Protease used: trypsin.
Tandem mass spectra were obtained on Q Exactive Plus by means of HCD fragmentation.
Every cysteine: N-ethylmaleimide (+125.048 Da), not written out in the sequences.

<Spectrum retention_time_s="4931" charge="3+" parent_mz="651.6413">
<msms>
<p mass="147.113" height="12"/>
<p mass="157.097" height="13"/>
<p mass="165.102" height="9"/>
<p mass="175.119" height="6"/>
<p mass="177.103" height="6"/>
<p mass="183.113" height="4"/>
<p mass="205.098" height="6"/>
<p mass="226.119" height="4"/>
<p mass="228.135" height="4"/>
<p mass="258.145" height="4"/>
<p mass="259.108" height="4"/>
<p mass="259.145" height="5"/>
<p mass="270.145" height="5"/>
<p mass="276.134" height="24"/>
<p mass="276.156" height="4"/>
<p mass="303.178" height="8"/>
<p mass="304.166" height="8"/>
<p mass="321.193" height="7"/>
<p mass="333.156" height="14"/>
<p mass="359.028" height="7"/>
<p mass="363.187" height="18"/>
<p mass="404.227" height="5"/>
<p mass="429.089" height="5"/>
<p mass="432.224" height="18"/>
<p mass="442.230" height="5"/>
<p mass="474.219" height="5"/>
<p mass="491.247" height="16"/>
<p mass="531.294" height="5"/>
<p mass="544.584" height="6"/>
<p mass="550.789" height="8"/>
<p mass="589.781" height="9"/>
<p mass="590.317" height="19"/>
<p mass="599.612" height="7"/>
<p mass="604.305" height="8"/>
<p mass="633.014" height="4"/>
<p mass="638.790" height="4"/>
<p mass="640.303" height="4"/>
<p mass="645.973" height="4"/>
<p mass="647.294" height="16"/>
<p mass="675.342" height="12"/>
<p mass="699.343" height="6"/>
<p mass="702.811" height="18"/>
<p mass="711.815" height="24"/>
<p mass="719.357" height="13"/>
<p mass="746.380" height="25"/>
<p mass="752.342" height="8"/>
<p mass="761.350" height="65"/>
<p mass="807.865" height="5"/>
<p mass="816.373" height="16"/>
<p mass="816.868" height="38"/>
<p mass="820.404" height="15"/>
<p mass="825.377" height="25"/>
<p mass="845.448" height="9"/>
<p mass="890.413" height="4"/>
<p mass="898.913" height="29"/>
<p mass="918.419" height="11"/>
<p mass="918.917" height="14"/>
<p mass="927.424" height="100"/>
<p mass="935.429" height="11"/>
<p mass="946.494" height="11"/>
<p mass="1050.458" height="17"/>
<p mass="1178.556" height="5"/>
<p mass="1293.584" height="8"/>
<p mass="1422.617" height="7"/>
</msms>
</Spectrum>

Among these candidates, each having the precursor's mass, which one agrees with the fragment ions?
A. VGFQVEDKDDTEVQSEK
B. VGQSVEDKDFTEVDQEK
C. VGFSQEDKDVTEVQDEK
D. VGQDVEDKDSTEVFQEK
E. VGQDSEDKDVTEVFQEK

A
Per candidate, the matched b and y ions number 23 for A, 5 for B, 7 for C, 5 for D and 5 for E.

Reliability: 0.99
Explained peaks:
y1: 147.113
b2: 157.097
int. GF-CO: 177.103
int. GF: 205.098
int. QV: 228.135
y2-H2O: 258.145
int. FQ: 276.134
y2: 276.156
b3: 304.166
int. GFQ: 333.156
y3: 363.187
a4: 404.227
b4: 432.224
y4-NH3: 474.219
y4: 491.247
b5: 531.294
y10^2: 589.781
y5: 590.317
y15^3: 599.612
y11^2: 647.294
y12-H2O^2: 702.811
y12^2: 711.815
y6: 719.357
y13-H2O^2: 752.342
y13^2: 761.350
y14-H2O^2: 816.373
y14-NH3^2: 816.868
y7: 820.404
y14^2: 825.377
y15^2: 898.913
y16-NH3^2: 918.917
y16^2: 927.424
y8: 935.429
y9: 1050.458
y10: 1178.556
y11: 1293.584
y12: 1422.617